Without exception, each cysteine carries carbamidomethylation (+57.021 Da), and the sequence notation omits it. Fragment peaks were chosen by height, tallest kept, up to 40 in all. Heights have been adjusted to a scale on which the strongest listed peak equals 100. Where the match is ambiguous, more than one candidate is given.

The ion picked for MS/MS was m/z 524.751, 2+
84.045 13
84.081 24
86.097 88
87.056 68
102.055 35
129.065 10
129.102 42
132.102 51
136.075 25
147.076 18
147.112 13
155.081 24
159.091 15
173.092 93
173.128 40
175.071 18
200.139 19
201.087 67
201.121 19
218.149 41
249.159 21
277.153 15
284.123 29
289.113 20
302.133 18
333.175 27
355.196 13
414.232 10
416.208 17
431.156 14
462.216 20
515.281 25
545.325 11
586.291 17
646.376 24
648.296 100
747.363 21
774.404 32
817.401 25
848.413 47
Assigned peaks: 147.112 is y1 +K, 218.149 is y2 +A, 333.175 is y3 +D, 462.216 is y4 +E, 648.296 is y5 +W, 747.363 is y6 +V, 848.413 is y7 +T, 201.087 is b2 +AE, 302.133 is b3 +T, 129.102 is y1-H2O, 200.139 is y2-H2O, 201.121 is y2-NH3, 284.123 is b3-H2O, 173.092 is a2, 431.156 is int. WED, 84.045 is immonium E-H2O, 84.081 is immonium K-NH3, 102.055 is immonium E, 159.091 is immonium W
Putative peptide: AETVWEDAK
Confidence in the match: very strong
Mods: none
Chemical formula: C46H69N11O17
Calculated mass: 1047.4873 Da
Explained intensity: 53%
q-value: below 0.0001
From protein: Metal-dependent carboxypeptidase (BATR1942_08895, A0ABN3ZD92)
Position in protein: 113-121
Organism: Bacillus atrophaeus
Measured neutral mass: 1047.487 Da

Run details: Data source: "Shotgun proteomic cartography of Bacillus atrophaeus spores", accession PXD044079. Biological source: Bacillus atrophaeus ATCC 9372. Conditions of this sample: strain: ATCC 9372; material: spores; extract: SDS-PAGE single band, trypsin digest. The proteins had been digested by trypsin. MS/MS acquired on Q Exactive HF.